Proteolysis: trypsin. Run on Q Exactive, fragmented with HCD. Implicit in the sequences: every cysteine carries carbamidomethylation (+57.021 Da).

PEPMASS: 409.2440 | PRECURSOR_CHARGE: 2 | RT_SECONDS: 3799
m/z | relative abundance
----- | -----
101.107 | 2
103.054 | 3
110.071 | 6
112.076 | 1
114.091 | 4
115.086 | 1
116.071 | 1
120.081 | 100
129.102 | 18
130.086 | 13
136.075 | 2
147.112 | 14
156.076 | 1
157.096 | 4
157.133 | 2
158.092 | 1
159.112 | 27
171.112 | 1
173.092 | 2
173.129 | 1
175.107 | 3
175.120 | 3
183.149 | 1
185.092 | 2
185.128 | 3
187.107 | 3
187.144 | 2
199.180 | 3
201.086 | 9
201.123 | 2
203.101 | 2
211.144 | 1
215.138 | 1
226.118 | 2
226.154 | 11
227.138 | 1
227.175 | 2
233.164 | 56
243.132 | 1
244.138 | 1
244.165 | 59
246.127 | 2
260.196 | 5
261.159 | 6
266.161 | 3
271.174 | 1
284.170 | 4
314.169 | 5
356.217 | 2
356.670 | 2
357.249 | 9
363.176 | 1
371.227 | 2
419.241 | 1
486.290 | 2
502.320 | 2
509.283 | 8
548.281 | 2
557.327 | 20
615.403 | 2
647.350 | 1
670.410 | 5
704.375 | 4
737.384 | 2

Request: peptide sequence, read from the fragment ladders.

The uncharged mass of the precursor at m/z 409.2440 (2+) is 816.473 Da.

Beginning at water plus a proton (19.018), read the y ions from the C-terminus:
y1 147.112: +128.094 = K
y2 244.165: +97.053 = P
y3 357.249: +113.084 = L/I
y4 486.290: +129.041 = E
y5 557.327: +71.037 = A
y6 670.410: +113.083 = L/I
From the last y ion to the whole peptide (MH+): 147.07 = F

The matching peptide is FIAELPK; 816.475 Da is its calculated mass. Telling L from I takes more than these masses.

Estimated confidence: confident
Fragment ions: 147.112 (y1), 244.165 (y2), 357.249 (y3), 486.290 (y4), 557.327 (y5), 670.410 (y6), 261.159 (b2), 129.102 (y1-18), 130.086 (y1-17), 226.154 (y2-18), 227.138 (y2-17), 233.164 (a2), 157.133 (int. IA-28), 173.092 (int. AE-28), 183.149 (int. LP-28), 185.128 (int. IA), 201.086 (int. AE), 211.144 (int. LP), 215.138 (int. EL-28), 243.132 (int. EL), 314.169 (int. IAE), 101.107 (imm. K), 120.081 (imm. F)